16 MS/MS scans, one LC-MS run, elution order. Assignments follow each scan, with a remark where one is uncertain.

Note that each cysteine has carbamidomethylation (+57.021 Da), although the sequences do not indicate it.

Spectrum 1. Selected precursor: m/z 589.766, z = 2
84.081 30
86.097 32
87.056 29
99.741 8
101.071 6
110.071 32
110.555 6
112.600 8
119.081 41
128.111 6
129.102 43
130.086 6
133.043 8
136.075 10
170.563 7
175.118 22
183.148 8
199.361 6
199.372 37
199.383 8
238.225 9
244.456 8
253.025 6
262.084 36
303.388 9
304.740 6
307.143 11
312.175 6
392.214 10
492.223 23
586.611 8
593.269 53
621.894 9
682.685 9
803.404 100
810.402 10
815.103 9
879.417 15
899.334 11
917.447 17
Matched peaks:
307.143 → y2 +CK
492.223 → y4 +GQ
593.269 → y5 +T
803.404 → y7 +PI
917.447 → y8 +N
262.084 → b2 +TC
129.102 → y1-H2O
130.086 → y1-NH3
84.081 → immonium K-NH3
86.097 → immonium L/I
87.056 → immonium N
101.071 → immonium Q
133.043 → immonium C(cam)
Putative IDs:
#1 TCNPITGQCK: 0.99
Mods: only the fixed ones | Backbone bonds with an ion: 5 of 9 | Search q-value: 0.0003

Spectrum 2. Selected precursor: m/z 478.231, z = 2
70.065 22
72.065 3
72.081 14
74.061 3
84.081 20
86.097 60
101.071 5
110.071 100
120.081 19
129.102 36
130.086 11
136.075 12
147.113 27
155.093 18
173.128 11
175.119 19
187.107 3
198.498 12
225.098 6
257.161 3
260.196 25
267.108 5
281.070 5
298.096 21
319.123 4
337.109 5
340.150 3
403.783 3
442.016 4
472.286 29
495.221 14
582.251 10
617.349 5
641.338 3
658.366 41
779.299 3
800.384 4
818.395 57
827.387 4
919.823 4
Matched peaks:
175.119 → y1 +R
472.286 → y4 +PTV
658.366 → y5 +W
818.395 → y6 +C
298.096 → b2 +HC
257.161 → y2-NH3
641.338 → y5-NH3
800.384 → y6-H2O
70.065 → immonium P
72.081 → immonium V
74.061 → immonium T
110.071 → immonium H
Putative IDs:
#1 HCWPTVR: 0.99
Mods: only the fixed ones | Backbone bonds with an ion: 4 of 6 | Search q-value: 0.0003

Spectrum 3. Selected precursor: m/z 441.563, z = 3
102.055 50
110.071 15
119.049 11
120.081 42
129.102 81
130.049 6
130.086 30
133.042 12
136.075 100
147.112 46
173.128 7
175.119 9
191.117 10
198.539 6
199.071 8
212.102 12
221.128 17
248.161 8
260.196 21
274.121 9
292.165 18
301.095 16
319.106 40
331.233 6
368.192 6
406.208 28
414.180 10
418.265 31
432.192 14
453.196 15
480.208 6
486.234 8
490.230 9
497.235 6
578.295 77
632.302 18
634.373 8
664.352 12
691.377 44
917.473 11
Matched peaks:
147.112 → y1 +K
260.196 → y2 +I
331.233 → y3 +A
418.265 → y4 +S
578.295 → y5 +C
691.377 → y6 +I
917.473 → y8 +PE
292.165 → b2 +YK
406.208 → b3 +N
632.302 → b5 +PE
129.102 → y1-H2O
130.086 → y1-NH3
486.234 → b4-NH3
212.102 → int NP
274.121 → int IC
301.095 → int CSA-H2O
319.106 → int CSA
432.192 → int ICSA
102.055 → immonium E
133.042 → immonium C(cam)
136.075 → immonium Y
Putative IDs:
#1 YKNPEICSAIK: 0.99
Mods: only the fixed ones | Backbone bonds with an ion: 8 of 10 | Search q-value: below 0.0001

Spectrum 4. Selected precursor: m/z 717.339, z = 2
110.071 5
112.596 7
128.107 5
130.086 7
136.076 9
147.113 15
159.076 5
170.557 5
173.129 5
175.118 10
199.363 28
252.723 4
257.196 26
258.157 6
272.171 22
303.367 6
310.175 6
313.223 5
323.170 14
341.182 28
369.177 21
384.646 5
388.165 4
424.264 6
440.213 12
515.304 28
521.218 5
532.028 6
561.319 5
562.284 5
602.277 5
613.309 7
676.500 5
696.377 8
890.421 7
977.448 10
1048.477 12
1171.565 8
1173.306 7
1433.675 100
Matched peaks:
175.118 → y1 +R
272.171 → y2 +P
515.304 → y4 +SR
369.177 → b4
440.213 → b5 +A
613.309 → y5-NH3
977.448 → y8-NH3
1048.477 → y9-NH3
341.182 → a4
1433.675 → precursor
136.076 → immonium Y
Putative IDs:
#1 [Gln->pyro-Glu]-QGSIASNYDSRPR: 0.85
Mods: cyclisation to pyroglutamate on the N-terminus | Backbone bonds with an ion: 5 of 12 | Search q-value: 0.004

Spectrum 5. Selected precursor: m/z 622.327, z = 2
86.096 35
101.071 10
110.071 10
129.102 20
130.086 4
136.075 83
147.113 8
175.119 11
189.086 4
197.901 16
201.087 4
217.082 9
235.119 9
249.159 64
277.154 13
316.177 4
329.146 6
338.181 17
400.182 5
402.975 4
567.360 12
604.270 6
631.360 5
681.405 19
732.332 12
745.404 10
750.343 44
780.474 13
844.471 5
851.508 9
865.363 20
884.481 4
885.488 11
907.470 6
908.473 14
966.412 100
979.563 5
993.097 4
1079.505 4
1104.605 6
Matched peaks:
175.119 → y1 +R
631.360 → y5
745.404 → y6 +N
844.471 → y7 +V
201.087 → b2 +AE
329.146 → b3 +Q
400.182 → b4 +A
567.360 → y5-CH4SO
681.405 → y6-CH4SO
780.474 → y7-CH4SO
851.508 → y8-CH4SO
979.563 → y9-CH4SO
86.096 → immonium L/I
101.071 → immonium Q
Putative IDs:
#1 AEQAVNPLVM[Oxidation]R: 0.90
Mods: oxidation on M10 | Backbone bonds with an ion: 6 of 10 | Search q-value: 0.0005

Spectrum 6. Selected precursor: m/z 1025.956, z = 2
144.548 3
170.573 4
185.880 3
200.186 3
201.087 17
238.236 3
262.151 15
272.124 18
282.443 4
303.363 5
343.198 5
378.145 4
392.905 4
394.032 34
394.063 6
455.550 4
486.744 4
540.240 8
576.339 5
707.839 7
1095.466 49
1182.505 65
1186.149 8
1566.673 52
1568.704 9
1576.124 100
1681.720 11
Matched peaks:
262.151 → y2 +SR
540.240 → y4 +YD
1095.466 → y9
1182.505 → y10 +S
1566.673 → y13 +PTW
201.087 → b2 +AE
272.124 → b3 +A
Putative IDs:
#1 AEAVNPTWSPQNSEYDSR: 0.90
Mods: none | Backbone bonds with an ion: 7 of 17 | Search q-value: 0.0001

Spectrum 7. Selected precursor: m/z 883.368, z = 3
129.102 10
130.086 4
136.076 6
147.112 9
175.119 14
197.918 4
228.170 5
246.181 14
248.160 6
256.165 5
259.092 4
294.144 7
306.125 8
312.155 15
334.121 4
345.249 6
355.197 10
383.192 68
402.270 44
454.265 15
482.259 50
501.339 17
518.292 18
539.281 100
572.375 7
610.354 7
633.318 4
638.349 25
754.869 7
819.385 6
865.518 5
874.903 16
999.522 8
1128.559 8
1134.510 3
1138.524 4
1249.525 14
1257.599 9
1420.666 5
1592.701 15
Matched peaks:
147.112 → y1 +K
248.160 → y2 +T
1138.524 → y11
334.121 → b2 +M[Oxidation]W
129.102 → y1-H2O
130.086 → y1-NH3
306.125 → a2
Putative IDs:
#1 M[Oxidation]WNSFTSM[Oxidation]FGSSDSSSGTNNKDTK: 0.60
Likely also present: EEAYEENIRDLTER/2 at m/z 883.91, with y1 175.119, b2 259.092, y4 518.292, y5 633.318, b9 1134.510, b10 1249.525, b13 1592.701

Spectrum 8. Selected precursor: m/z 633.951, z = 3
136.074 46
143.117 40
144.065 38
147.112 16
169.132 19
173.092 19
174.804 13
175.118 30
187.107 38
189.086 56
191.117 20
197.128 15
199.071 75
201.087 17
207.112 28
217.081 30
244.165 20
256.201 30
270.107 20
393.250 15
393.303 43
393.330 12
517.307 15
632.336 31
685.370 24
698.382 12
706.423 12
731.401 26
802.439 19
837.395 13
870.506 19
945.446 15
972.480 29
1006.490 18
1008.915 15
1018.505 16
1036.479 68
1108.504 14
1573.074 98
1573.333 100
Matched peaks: no ion series assigned
Putative IDs: not identified

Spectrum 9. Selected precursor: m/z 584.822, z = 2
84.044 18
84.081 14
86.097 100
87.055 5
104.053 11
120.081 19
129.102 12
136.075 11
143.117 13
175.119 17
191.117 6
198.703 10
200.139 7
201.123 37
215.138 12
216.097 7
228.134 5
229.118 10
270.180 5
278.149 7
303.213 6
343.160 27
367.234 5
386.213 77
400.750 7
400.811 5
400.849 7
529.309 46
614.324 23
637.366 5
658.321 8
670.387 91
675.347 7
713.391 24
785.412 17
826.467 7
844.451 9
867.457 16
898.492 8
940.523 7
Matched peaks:
175.119 → y1 +R
386.213 → y3 +PN
614.324 → y5 +ID
713.391 → y6 +V
940.523 → y8 +NL
229.118 → b2 +DI
343.160 → b3 +N
201.123 → a2
200.139 → int IN-CO
228.134 → int IN
86.097 → immonium L/I
87.055 → immonium N
Putative IDs:
#1 DINLVIDPNR: 0.90
Mods: none | Backbone bonds with an ion: 6 of 9 | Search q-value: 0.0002

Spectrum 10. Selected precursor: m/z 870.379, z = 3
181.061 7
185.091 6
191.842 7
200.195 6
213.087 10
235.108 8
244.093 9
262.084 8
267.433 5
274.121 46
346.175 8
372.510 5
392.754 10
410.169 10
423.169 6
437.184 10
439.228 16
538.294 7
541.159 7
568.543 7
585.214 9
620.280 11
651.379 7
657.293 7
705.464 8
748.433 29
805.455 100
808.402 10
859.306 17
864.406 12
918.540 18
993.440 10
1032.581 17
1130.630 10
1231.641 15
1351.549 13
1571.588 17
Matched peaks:
439.228 → y3 +TYR
538.294 → y4 +V
651.379 → y5 +L
748.433 → y6 +P
805.455 → y7 +G
918.540 → y8 +L
1032.581 → y9 +N
262.084 → b2 +NM[Oxidation]
Putative IDs:
#1 NM[Oxidation]SNCSYQQDFGENLGPLVTYR: 0.90
Mods: oxidation on M2 | Backbone bonds with an ion: 8 of 21 | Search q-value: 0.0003

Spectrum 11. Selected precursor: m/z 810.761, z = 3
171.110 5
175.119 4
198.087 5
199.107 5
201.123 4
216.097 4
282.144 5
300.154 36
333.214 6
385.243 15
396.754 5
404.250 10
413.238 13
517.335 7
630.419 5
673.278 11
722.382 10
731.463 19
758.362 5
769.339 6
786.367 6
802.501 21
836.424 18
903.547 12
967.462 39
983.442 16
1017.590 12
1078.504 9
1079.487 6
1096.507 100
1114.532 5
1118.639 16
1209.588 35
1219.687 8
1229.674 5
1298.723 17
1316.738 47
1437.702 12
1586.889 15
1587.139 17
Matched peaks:
333.214 → y3 +SVK
404.250 → y4 +A
517.335 → y5 +L
630.419 → y6 +I
731.463 → y7 +T
802.501 → y8 +A
903.547 → y9 +T
1017.590 → y10 +N
1118.639 → y11 +T
1219.687 → y12 +T
1316.738 → y13 +P
171.110 → b2 +LG
673.278 → b7
786.367 → b8 +I
1114.532 → b11 +QSL
1298.723 → y13-H2O
769.339 → b8-NH3
983.442 → b10-H2O
758.362 → a8
198.087 → int NT-H2O
199.107 → int PT
201.123 → int SL
216.097 → int NT
385.243 → int ILAS
Putative IDs:
#1 LGDGNTDIQSLPTTNTATILASVK: 0.99
Mods: none | Backbone bonds with an ion: 14 of 23 | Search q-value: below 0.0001
Likely also present: LADLIEMNAEYIAR/2 at m/z 811.41, with y1 175.119, b3 300.154, b4 413.238, y6 722.382, y7 836.424, y8 967.462, y9 1096.507, y10 1209.588, y12 1437.702

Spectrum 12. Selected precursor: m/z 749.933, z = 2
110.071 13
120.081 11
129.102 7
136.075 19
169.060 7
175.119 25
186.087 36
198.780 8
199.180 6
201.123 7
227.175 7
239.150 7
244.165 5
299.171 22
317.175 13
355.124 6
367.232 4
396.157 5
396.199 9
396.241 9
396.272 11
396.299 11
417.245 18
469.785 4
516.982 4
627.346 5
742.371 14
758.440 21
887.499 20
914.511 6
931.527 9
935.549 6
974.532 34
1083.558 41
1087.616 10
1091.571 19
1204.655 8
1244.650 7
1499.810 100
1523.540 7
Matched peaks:
244.165 → y2 +PK
887.499 → y9
974.532 → y10 +S
1087.616 → y11 +L
186.087 → b2 +GQ
299.171 → b3 +I
129.102 → y1-H2O
169.060 → b2-NH3
120.081 → immonium F
Putative IDs:
#1 GQILLSPASLGFAPK: 0.90
Mods: none | Backbone bonds with an ion: 6 of 14 | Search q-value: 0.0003

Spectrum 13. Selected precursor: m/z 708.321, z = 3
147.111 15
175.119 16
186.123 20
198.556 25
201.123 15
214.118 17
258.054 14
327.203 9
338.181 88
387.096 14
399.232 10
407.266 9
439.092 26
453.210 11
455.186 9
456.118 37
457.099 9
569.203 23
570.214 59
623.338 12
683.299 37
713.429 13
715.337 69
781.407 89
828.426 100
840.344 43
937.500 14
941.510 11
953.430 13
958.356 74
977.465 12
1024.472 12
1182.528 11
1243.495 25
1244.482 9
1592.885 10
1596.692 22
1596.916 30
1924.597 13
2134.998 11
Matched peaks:
147.111 → y1 +K
407.266 → y3 +LF
623.338 → y5 +SE
781.407 → y7 +SA
937.500 → y9 +GV
455.186 → b4
570.214 → b5 +D
683.299 → b6 +L
958.356 → b8 +CD
1243.495 → b11 +LDG
453.210 → int HSDL
Putative IDs:
#1 [Acetyl]-STHSDLCDLDGVSASELFK: 0.99
Mods: acetylation on the N-terminus | Backbone bonds with an ion: 10 of 18 | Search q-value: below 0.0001

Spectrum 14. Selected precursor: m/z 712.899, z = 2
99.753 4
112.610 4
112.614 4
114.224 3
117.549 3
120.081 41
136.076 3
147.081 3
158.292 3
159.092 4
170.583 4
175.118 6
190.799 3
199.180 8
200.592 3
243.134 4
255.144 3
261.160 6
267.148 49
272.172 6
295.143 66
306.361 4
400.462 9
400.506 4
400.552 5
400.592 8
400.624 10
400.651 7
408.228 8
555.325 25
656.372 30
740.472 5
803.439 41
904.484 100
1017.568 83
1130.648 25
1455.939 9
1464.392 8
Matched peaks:
175.118 → y1 +R
272.172 → y2 +P
555.325 → y5 +PSV
656.372 → y6 +T
803.439 → y7 +F
904.484 → y8 +T
1017.568 → y9 +I
1130.648 → y10 +I
295.143 → b2 +FF
408.228 → b3 +I
255.144 → y2-NH3
267.148 → a2
261.160 → int FI
120.081 → immonium F
Putative IDs:
#1 FFIITFTPSVPR: 0.99
Mods: none | Backbone bonds with an ion: 8 of 11 | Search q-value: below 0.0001

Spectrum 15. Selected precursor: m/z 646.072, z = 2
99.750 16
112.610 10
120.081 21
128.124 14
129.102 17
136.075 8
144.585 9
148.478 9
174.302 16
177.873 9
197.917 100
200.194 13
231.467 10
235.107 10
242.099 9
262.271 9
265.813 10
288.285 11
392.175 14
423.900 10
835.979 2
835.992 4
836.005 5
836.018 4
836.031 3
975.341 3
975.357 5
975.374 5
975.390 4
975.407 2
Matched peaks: no ion series assigned
Putative IDs: unidentified

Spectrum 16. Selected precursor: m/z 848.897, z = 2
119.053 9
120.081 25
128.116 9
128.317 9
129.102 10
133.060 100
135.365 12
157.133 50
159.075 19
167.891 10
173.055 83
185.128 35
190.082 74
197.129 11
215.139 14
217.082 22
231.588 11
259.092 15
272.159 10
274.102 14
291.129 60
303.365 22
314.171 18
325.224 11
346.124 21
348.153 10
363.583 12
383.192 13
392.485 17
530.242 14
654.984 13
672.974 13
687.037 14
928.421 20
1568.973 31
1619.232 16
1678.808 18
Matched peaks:
133.060 → y1 +N
190.082 → y2 +G
291.129 → y3 +T
185.128 → b2 +AL
272.159 → b3 +S
530.242 → b5 +EE
173.055 → y2-NH3
274.102 → y3-NH3
383.192 → b4-H2O
928.421 → b9-H2O
157.133 → a2
159.075 → int TG
197.129 → int LT-H2O
215.139 → int LT
217.082 → int SE
259.092 → int EE
314.171 → int AEL
346.124 → int SEE
348.153 → int FAE
120.081 → immonium F
Putative IDs:
#1 ALSEELDSTFAELTGN: 0.90
Mods: none | Backbone bonds with an ion: 6 of 15 | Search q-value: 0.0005

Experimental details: Sample species: Schistosoma mansoni. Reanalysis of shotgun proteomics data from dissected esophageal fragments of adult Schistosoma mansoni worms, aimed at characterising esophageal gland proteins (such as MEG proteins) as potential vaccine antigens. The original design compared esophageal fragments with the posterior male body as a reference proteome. Sample details: material: esophageal fragment of adult worm; time: adult, 45 days after mouse infection. enzyme=trypsin. MS used: Q Exactive HF.